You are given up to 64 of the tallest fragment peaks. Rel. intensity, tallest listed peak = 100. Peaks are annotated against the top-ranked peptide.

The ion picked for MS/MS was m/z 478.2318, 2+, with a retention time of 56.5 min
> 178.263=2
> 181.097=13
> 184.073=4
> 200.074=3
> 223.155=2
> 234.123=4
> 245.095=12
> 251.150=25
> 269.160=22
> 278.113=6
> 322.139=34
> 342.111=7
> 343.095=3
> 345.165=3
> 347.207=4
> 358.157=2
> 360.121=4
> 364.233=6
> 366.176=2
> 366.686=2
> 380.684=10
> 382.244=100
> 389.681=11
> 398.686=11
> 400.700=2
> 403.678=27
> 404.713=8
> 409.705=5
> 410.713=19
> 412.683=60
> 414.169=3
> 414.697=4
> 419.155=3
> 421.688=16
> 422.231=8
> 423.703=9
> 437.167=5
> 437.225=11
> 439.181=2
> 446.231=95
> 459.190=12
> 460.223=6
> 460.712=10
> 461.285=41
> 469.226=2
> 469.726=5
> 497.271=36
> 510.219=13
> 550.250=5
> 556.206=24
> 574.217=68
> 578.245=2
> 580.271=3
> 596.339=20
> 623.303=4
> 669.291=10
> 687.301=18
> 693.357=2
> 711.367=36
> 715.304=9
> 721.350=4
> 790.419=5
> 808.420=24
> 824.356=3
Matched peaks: 269.160 -> y2 +HL; 382.244 -> y3 +L; 497.271 -> y4 +D; 596.339 -> y5 +V; 711.367 -> y6 +D; 808.420 -> y7 +P; 404.713 -> y7++; 245.095 -> b2 +M[Oxidation]P; 360.121 -> b3 +D; 459.190 -> b4 +V; 574.217 -> b5 +D; 687.301 -> b6 +L; 824.356 -> b7 +H; 412.683 -> b7++; 251.150 -> y2-H2O; 364.233 -> y3-H2O; 693.357 -> y6-H2O; 181.097 -> b2-CH4SO; 342.111 -> b3-H2O; 510.219 -> b5-CH4SO; 556.206 -> b5-H2O; 623.303 -> b6-CH4SO; 669.291 -> b6-H2O; 403.678 -> b7-H2O++; 446.231 -> parent-CH4SO++; 469.226 -> parent-H2O++; 366.176 -> int. DLH
Potential peptides:
- M[Oxidation]PDVDLHL	very strong
Modified residues: oxidation on M1
Monoisotopic mass: 954.4481 Da
Share of listed intensity explained: 70%
Cleavages seen: 7 of 7
Taxon: Homo sapiens
Stretches of unproven order: none

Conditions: The sample comes from Homo sapiens. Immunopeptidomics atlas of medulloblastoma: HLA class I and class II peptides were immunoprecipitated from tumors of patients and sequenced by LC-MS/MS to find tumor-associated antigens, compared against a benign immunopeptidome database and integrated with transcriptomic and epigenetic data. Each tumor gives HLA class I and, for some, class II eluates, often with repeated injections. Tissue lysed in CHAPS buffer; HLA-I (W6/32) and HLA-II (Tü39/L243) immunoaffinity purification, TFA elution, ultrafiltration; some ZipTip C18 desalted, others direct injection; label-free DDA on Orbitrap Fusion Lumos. Sample details: material: brain tumor tissue; clinical group: medulloblastoma; extract: HLA class I immunoprecipitation (W6/32). Take into account that no protease digestion was applied to these peptides. Mass spectrometer Orbitrap Fusion Lumos, fragmentation CID.